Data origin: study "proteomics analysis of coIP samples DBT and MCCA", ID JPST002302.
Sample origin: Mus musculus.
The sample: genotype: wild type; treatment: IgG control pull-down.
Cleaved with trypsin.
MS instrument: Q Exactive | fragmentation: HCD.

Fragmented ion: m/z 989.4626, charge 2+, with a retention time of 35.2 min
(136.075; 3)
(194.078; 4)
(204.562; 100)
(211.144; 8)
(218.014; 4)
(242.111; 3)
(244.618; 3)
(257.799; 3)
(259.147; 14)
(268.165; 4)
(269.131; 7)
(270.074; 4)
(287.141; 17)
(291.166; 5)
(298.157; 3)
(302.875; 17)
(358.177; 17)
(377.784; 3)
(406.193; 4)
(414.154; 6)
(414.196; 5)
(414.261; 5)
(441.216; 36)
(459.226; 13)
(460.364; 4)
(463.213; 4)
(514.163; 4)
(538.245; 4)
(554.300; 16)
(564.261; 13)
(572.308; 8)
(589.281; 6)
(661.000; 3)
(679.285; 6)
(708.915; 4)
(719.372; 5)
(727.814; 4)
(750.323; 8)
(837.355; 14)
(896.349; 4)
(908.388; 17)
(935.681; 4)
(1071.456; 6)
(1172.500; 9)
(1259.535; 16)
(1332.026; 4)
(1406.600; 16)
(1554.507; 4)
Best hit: [Delta:H(2)C(2)]-LM[Oxidation]ATLFSTYASADTGDSGK, high
Cleavages seen: 15 of 18; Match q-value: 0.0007; From protein: Myosin-6 (Myh6, Q02566); Organism: Mus musculus; Measured neutral mass: 1976.911 Da; Order not fixed by the main ion series: L1-M2, S17-K19
Assigned peaks:
m/z 441.216: b4-H2O
m/z 287.141: b2
m/z 358.177: b3
m/z 908.388: y10
m/z 1259.535: y13
m/z 554.300: b5-H2O
m/z 1406.600: y14
m/z 259.147: a2
m/z 837.355: y9
m/z 459.226: b4
m/z 564.261: y6
m/z 1172.500: y12
m/z 572.308: b5
m/z 750.323: y8
m/z 269.131: b2-H2O
m/z 1071.456: y11
m/z 679.285: y7
m/z 719.372: b6
m/z 291.166: y3
m/z 406.193: y4
m/z 463.213: y5
m/z 136.075: Imm-Y